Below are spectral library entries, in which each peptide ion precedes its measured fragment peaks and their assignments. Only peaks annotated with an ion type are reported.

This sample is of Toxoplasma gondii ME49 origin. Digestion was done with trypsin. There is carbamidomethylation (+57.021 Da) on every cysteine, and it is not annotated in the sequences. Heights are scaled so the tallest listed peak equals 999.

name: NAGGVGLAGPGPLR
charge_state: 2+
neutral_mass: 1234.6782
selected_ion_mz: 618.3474
ions:
  158.092: 220  # a2
  175.118: 251  # y1
  300.130: 304  # b4
  371.203: 170  # a5
  399.196: 112  # b5
  439.194: 116  # b6-NH3
  561.323: 121  # y13++
  596.348: 541  # y6
  667.388: 563  # y7
  837.495: 999  # y9
  993.585: 111  # y11
  1050.602: 440  # y12
Conf.: almost certain, 99%

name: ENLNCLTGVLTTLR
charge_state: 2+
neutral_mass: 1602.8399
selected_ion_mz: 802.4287
ions:
  175.119: 928  # y1
  244.094: 438  # b2
  339.172: 253  # b3-H2O
  357.179: 427  # b3
  490.291: 371  # y4
  603.383: 405  # y5
  631.250: 211  # b5
  702.456: 253  # y6
  759.463: 888  # y7
  793.909: 220  # p-NH3++
  860.515: 999  # y8
  973.605: 557  # y9
  1133.635: 475  # y10
  1247.676: 654  # y11
Conf.: almost certain, 99%

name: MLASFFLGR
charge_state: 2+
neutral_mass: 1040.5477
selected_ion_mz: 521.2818
ions:
  159.077: 77  # int(AS)
  175.119: 130  # y1
  217.137: 684  # a2
  245.131: 212  # b2
  492.293: 164  # y4
  639.361: 224  # y5
  726.392: 370  # y6
  797.431: 999  # y7
  910.514: 183  # y8
Conf.: almost certain, 99%

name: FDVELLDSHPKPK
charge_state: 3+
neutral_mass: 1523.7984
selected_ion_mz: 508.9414
ions:
  226.155: 357  # y2-H2O
  235.107: 709  # a2
  263.103: 854  # b2
  344.145: 199  # int(DVE)
  457.229: 220  # int(DVEL)
  461.261: 550  # y8++
  517.803: 684  # y9++
  573.319: 414  # y10-H2O++
  582.324: 714  # y10++
  631.858: 783  # y11++
  689.371: 999  # y12++
  808.431: 472  # y7
  921.515: 504  # y8
  1034.601: 303  # y9
Conf.: almost certain, 99%

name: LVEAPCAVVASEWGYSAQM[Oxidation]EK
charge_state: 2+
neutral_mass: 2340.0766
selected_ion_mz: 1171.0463
ions:
  213.160: 280  # b2
  329.127: 246  # int(APC)
  342.202: 473  # b3
  413.240: 219  # b4
  428.197: 387  # int(PCAV)
  527.265: 277  # int(PCAVV)
  598.302: 284  # int(PCAVVA)
  709.320: 351  # y6
  741.361: 274  # b7
  840.427: 407  # b8
  929.405: 390  # y8
  964.929: 950  # y17++
  1000.449: 483  # y18++
  1115.483: 334  # y9
  1244.525: 381  # y10
  1331.560: 525  # y11
  1402.596: 470  # y12
  1501.662: 999  # y13
  1600.735: 552  # y14
Conf.: almost certain, 99%